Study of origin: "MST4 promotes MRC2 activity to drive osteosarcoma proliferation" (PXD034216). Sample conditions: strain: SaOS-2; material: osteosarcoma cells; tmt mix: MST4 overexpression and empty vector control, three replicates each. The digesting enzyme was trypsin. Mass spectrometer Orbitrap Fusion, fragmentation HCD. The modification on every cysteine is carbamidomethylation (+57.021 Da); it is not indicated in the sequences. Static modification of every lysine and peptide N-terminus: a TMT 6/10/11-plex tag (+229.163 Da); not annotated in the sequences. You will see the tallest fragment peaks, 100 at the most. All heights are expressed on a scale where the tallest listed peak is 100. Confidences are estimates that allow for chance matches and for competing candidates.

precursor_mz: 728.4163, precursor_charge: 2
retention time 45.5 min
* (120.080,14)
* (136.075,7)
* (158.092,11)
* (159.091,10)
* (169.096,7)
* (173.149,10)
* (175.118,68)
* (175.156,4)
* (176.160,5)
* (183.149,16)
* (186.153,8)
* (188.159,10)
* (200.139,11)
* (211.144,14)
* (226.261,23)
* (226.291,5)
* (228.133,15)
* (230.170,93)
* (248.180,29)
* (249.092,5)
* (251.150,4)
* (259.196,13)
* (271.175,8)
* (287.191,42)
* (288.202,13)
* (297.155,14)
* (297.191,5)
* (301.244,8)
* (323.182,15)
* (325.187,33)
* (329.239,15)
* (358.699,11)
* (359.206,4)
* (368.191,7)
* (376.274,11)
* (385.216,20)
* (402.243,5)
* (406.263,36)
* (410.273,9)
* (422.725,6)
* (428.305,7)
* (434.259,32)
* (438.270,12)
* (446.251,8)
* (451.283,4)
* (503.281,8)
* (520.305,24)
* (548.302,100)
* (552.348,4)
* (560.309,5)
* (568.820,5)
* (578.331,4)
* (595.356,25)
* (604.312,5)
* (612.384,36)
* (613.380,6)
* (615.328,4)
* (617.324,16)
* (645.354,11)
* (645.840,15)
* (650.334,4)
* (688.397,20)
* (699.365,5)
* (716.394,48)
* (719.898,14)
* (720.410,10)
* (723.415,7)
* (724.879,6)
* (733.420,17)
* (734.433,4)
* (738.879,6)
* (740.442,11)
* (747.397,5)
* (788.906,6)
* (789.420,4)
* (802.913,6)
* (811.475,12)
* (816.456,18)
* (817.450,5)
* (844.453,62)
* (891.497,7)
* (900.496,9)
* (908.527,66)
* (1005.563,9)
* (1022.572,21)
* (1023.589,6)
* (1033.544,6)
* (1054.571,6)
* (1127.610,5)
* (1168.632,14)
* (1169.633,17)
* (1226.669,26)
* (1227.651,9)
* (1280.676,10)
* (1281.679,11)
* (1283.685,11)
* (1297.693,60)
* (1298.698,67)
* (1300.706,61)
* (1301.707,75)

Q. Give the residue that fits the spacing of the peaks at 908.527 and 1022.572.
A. With a residue mass of 114.043, asparagine (N) matches the gap of 114.045.

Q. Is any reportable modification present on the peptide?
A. No reportable modification.

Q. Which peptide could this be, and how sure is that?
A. {"GFNPAQPLNIR": "99%"}

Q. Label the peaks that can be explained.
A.
120.080,imm F
158.092,y_1-NH3
169.096,int(PA)
175.118,y_1
183.149,int(PL-CO)
200.139,int(LN-CO)
211.144,int(PL)
228.133,int(LN)
230.170,tag ion
259.196,a_1
271.175,y_2-NH3
287.191,b_1
288.202,y_2
297.155,int(PAQ)
325.187,int(PLN)
385.216,y_3-NH3
402.243,y_3
406.263,a_2
434.259,b_2
438.270,int(PLNI)
446.251,y_8-NH3++
503.281,y_9-NH3++
520.305,a_3
548.302,b_3
595.356,y_5-NH3
612.384,y_5
645.354,b_4
688.397,a_5
699.365,b_5-NH3
716.394,b_5
719.898,prec-NH3++
723.415,y_6-NH3
740.442,y_6
811.475,y_7
816.456,a_6
844.453,b_6
891.497,y_8-NH3
908.527,y_8
1022.572,y_9
1168.632,b_9
1169.633,y_10

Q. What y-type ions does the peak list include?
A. y1, y2, y3, y5, y6, y7, y8, y9 and y10.

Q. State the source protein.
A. Nuclear pore complex protein Nup160 (NUP160, Q12769), residues 690 to 700.

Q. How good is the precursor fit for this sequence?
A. The theoretical m/z is 728.4171, which gives an error of -1.1 ppm.